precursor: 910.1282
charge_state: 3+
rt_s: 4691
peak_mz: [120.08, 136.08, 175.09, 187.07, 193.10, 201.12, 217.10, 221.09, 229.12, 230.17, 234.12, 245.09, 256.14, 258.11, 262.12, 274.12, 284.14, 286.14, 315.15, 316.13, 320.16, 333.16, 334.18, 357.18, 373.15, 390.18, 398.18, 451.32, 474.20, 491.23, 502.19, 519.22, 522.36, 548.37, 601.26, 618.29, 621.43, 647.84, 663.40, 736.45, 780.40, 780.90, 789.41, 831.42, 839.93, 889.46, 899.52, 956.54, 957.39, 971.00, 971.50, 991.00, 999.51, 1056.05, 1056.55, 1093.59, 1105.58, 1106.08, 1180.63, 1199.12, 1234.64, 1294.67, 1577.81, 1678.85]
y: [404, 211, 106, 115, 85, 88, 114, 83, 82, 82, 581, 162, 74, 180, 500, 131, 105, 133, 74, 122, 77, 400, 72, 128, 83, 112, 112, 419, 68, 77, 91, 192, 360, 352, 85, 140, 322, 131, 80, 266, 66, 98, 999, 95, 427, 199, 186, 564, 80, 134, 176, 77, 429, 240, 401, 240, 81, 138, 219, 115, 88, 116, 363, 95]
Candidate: NFAGEVLGYVTPWNSHGYDVAK[TMTpro]
How sure: almost certain
Theoretical neutral mass: 2727.3618 Da
Precursor error: +0.4 ppm
Matched intensity: 90%
Source protein: Chitinase domain-containing protein 1 (Chid1, Q922Q9)
Location: 76-97
Taxon: Mus musculus
Annotation:
ion	m/z
y1	451.32
y2	522.36
y3	621.43
y4	736.45
y5	899.52
y6	956.54
y7	1093.59
y8	1180.63
y9	1294.67
y9++	647.84
y11	1577.81
y11++	789.41
y12	1678.85
y12++	839.93
y13++	889.46
y14++	971.00
y15++	999.51
y16++	1056.05
y17++	1105.58
b2	262.12
b3	333.16
b4	390.18
b5	519.22
b6	618.29
y11-H2O++	780.40
y11-NH3++	780.90
y12-NH3++	831.42
y15-NH3++	991.00
b2-NH3	245.09
b3-H2O	315.15
b3-NH3	316.13
b4-NH3	373.15
b5-NH3	502.19
b6-NH3	601.26
a2	234.12
a5	491.23
int(GE)	187.07
int(GY-CO)	193.10
int(VT)	201.12
int(GY)	221.09
int(EV)	229.12
int(PW-CO)	256.14
int(AGE)	258.11
int(PW)	284.14
int(GEV)	286.14
int(GYV)	320.16
int(LGY)	334.18
int(AGEV)	357.18
int(PWN)	398.18
imm(F)	120.08
imm(Y)	136.08
y14++ iso1	971.50
y16++ iso1	1056.55
y17++ iso1	1106.08

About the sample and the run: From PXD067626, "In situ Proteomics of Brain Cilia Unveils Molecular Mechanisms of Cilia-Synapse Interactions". The sample analysed here came from Mus musculus. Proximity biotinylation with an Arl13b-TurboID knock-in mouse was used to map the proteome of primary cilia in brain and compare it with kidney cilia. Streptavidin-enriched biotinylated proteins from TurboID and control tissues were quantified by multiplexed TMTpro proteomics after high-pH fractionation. Sample details: extract: streptavidin-enriched biotinylated proteins; fraction: fraction 6. The protease here was trypsin. Which fragmentation method? HCD.